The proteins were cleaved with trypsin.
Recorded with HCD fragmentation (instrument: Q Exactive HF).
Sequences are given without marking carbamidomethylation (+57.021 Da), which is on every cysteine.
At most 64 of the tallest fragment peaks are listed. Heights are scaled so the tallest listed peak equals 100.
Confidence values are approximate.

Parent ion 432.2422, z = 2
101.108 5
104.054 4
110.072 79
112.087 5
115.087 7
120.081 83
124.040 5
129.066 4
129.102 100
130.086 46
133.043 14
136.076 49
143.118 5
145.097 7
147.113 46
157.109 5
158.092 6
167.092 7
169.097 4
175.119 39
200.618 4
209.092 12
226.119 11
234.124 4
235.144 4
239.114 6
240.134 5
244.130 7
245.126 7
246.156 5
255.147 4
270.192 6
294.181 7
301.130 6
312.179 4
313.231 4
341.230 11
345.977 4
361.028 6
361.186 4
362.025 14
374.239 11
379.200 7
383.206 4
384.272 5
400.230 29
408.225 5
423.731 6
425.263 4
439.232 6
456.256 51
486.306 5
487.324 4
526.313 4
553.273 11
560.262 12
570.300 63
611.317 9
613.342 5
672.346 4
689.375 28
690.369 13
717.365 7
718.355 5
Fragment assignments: immonium K at 101.108, immonium R-NH3 at 112.087, immonium F at 120.081, y1-H2O at 129.102, y1-NH3 at 130.086, y1 at 147.113, y2 at 294.181, a3 at 313.231, b3 at 341.230, y3 at 408.225, precursor-NH3++ at 423.731, b4-NH3 at 439.232, b4 at 456.256, b5-NH3 at 553.273, b5 at 570.300, a6 at 689.375, b6 at 717.365
Putative peptide: RALDNFK [probable]
Mass error: +4.3 ppm | Explained intensity: 51% | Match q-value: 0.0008 | Neutral mass: 862.470 Da | Stretches of unproven order: R1-L3